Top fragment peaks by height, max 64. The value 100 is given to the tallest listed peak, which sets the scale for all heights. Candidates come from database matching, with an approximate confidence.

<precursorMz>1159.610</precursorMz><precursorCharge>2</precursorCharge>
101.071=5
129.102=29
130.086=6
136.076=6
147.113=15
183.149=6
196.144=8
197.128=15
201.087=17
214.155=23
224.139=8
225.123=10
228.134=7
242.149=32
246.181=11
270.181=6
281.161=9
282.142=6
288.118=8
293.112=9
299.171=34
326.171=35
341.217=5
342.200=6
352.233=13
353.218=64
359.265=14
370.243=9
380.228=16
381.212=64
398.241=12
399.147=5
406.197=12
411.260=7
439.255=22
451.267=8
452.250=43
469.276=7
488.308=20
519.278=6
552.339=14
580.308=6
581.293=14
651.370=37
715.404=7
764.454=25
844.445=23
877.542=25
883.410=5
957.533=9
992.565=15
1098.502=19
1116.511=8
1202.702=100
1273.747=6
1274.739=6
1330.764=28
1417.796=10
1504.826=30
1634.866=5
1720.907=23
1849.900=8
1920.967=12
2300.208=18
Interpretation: QLGVAESESSGAPIDLLYELVK
Certainty: 99%
Molecular formula: C103H168N24O36 | Theoretical neutral mass: 2317.2053 Da | Bonds covered: 18 of 21 | Organism: Homo sapiens | Measured neutral mass: 2317.205 Da | Stretches of unproven order: Q1-L2, S7-E8, P13-I14
What each peak is:
101.071=5 = a1
129.102=29 = y1-H2O
130.086=6 = y1-NH3
136.076=6 = Y immonium
147.113=15 = y1
183.149=6 = unassigned
196.144=8 = unassigned
197.128=15 = unassigned
201.087=17 = internal-AE
214.155=23 = a2
224.139=8 = b2-H2O
225.123=10 = b2-NH3
228.134=7 = internal-GVA
242.149=32 = b2
246.181=11 = y2
270.181=6 = internal-LGV
281.161=9 = b3-H2O
282.142=6 = b3-NH3
288.118=8 = internal-AES
293.112=9 = internal-YE
299.171=34 = b3
326.171=35 = internal-PID
341.217=5 = internal-LGVA
342.200=6 = internal-IDL
352.233=13 = unassigned
353.218=64 = unassigned
359.265=14 = y3
370.243=9 = a4
380.228=16 = b4-H2O
381.212=64 = b4-NH3
398.241=12 = b4
399.147=5 = unassigned
406.197=12 = internal-LYE
411.260=7 = unassigned
439.255=22 = internal-PIDL
451.267=8 = b5-H2O
452.250=43 = b5-NH3
469.276=7 = b5
488.308=20 = y4
519.278=6 = internal-LLYE
552.339=14 = internal-PIDLL
580.308=6 = b6-H2O
581.293=14 = b6-NH3
651.370=37 = y5
715.404=7 = internal-PIDLLY
764.454=25 = y6
844.445=23 = unassigned
877.542=25 = y7
883.410=5 = b9-H2O
957.533=9 = unassigned
992.565=15 = y8
1098.502=19 = b12-H2O
1116.511=8 = b12
1202.702=100 = y10
1273.747=6 = y11
1274.739=6 = unassigned
1330.764=28 = y12
1417.796=10 = y13
1504.826=30 = y14
1634.866=5 = unassigned
1720.907=23 = y16
1849.900=8 = unassigned
1920.967=12 = y18
2300.208=18 = unassigned

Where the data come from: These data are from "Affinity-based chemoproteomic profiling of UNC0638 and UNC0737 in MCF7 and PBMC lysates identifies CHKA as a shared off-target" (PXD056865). The sample is from Homo sapiens. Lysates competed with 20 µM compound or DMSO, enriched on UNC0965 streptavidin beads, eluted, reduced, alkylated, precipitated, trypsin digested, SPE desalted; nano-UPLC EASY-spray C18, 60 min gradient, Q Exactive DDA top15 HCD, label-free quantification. Recorded for this sample: strain: MCF7; material: whole cell lysate; extract: affinity pull-down on immobilised UNC0965 (biotinylated UNC0638). Proteins were subjected to digestion with trypsin. Spectra were acquired on Q Exactive. Fragment peaks have been charge-reduced to 1+ wherever their charge could be determined.